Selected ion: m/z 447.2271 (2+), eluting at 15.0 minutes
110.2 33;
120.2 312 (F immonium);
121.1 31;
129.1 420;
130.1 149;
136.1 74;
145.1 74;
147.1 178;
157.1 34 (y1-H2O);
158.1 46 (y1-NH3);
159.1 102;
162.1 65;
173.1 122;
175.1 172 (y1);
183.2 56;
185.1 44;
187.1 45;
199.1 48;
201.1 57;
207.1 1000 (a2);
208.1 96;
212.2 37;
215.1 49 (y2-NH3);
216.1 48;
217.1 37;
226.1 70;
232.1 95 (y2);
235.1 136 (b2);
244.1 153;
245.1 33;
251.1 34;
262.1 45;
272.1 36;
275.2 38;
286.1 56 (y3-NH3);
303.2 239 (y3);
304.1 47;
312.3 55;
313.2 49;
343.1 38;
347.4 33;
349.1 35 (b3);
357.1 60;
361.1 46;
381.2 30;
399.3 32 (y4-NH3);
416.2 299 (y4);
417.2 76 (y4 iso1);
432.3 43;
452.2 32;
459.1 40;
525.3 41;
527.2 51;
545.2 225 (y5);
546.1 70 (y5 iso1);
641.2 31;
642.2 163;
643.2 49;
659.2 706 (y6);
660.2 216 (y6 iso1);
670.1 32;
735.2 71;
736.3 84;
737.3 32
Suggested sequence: SFNELAGR, 99%
PTMs: none
Calculated monoisotopic mass: 892.4403 Da
Error: -0.7 ppm
Explained intensity: 55%
Bonds covered: 6 of 7
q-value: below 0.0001

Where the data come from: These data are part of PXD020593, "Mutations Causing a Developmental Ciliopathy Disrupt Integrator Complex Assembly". Species in the dataset: Drosophila melanogaster and Homo sapiens. Recorded for this sample: strain: S2. Cleaved with trypsin. For these measurements the instrument was Orbitrap Fusion. Fragment masses are of low resolution, good to about 0.5 m/z.